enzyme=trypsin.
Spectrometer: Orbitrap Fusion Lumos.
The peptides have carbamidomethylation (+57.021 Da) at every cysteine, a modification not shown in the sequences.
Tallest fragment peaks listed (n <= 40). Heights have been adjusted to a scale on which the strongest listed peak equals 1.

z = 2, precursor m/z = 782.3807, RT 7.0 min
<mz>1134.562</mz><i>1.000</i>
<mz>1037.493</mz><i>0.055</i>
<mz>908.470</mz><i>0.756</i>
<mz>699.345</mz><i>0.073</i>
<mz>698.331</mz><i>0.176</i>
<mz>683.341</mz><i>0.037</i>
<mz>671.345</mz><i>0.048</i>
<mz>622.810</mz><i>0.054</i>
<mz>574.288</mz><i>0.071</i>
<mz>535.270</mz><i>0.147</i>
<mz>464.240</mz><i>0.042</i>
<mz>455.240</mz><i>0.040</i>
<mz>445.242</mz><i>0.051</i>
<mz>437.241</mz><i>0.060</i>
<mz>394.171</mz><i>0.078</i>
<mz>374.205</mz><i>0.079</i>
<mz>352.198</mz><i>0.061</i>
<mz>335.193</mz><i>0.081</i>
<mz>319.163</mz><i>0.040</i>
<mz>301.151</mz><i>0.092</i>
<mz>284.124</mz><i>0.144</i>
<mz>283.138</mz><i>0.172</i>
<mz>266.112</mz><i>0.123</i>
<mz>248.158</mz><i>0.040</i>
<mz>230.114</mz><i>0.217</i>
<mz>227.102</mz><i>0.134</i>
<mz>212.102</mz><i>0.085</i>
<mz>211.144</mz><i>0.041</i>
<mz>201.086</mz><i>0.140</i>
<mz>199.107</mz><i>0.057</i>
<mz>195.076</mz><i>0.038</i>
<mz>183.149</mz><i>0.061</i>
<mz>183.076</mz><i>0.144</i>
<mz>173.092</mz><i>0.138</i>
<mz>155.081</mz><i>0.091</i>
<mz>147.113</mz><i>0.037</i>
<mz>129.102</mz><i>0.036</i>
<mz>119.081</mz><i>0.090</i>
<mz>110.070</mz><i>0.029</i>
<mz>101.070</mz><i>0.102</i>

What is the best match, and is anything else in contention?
{"EATQPEPIYAESTK": "99%"}

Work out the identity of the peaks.
immonium Q: 101.070
y1-H2O: 129.102
y1: 147.113
a2: 173.092
b2-H2O: 183.076
PI-CO internal: 183.149
PE-CO internal: 199.107
b2: 201.086
PI internal: 211.144
TQ-H2O internal: 212.102
PE internal: 227.102
TQ internal: 230.114
y2: 248.158
ATQ-H2O internal: 283.138
b3-H2O: 284.124
ATQ internal: 301.151
y3: 335.193
PIY internal: 374.205
PEPI internal: 437.241
PIYA internal: 445.242
y4: 464.240
y5: 535.270
PIYAE internal: 574.288
y11-H2O(2+): 622.810
y6: 698.331
y8: 908.470
y10: 1134.562

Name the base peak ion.
m/z 1134.562 = y10; the last 10 residues (PEPIYAESTK), charge 1+.

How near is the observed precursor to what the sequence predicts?
Against the calculated m/z of 782.3805, the error is +0.3 ppm.

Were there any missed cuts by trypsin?
None.